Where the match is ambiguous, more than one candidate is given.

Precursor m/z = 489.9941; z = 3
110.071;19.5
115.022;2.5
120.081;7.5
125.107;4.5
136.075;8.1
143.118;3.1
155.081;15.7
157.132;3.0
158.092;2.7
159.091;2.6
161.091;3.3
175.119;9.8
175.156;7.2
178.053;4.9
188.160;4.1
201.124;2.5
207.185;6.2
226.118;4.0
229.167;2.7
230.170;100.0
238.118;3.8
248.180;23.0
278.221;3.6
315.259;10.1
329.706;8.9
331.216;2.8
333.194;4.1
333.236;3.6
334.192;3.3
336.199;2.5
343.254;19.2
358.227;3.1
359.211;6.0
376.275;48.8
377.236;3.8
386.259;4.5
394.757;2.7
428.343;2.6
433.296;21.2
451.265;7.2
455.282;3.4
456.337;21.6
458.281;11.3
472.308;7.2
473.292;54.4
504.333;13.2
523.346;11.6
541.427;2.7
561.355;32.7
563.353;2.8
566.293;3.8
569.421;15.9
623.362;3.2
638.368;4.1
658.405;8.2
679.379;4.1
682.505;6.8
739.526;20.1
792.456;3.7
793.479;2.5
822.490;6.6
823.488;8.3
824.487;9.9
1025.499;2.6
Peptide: (tmt)-IILLGAPGAGK(tmt) [0.99]
Monoisotopic mass: 1466.9590 Da
Mass error: +1.0 ppm
Explained intensity: 51%
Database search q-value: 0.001
Order taken from the database: none
Peak annotations:
110.071;19.5 ?
115.022;2.5 ?
120.081;7.5 ?
125.107;4.5 ?
136.075;8.1 ?
143.118;3.1 ?
155.081;15.7 ?
157.132;3.0 ?
158.092;2.7 ?
159.091;2.6 ?
161.091;3.3 ?
175.119;9.8 ?
175.156;7.2 ?
178.053;4.9 ?
188.160;4.1 ?
201.124;2.5 ?
207.185;6.2 ?
226.118;4.0 int(GAP)
229.167;2.7 ?
230.170;100.0 intact tag
238.118;3.8 ?
248.180;23.0 ?
278.221;3.6 ?
315.259;10.1 a1
329.706;8.9 y5 2+
331.216;2.8 ?
333.194;4.1 ?
333.236;3.6 ?
334.192;3.3 ?
336.199;2.5 ?
343.254;19.2 b1
358.227;3.1 ?
359.211;6.0 ?
376.275;48.8 y1
377.236;3.8 ?
386.259;4.5 ?
394.757;2.7 ?
428.343;2.6 a2
433.296;21.2 y2
451.265;7.2 ?
455.282;3.4 ?
456.337;21.6 b2
458.281;11.3 ?
472.308;7.2 ?
473.292;54.4 ?
504.333;13.2 y3
523.346;11.6 ?
541.427;2.7 a3
561.355;32.7 y4
563.353;2.8 ?
566.293;3.8 ?
569.421;15.9 b3
623.362;3.2 ?
638.368;4.1 ?
658.405;8.2 y5
679.379;4.1 ?
682.505;6.8 b4
739.526;20.1 b5
792.456;3.7 ?
793.479;2.5 ?
822.490;6.6 ?
823.488;8.3 ?
824.487;9.9 ?
1025.499;2.6 ?

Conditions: Cleaved with trypsin.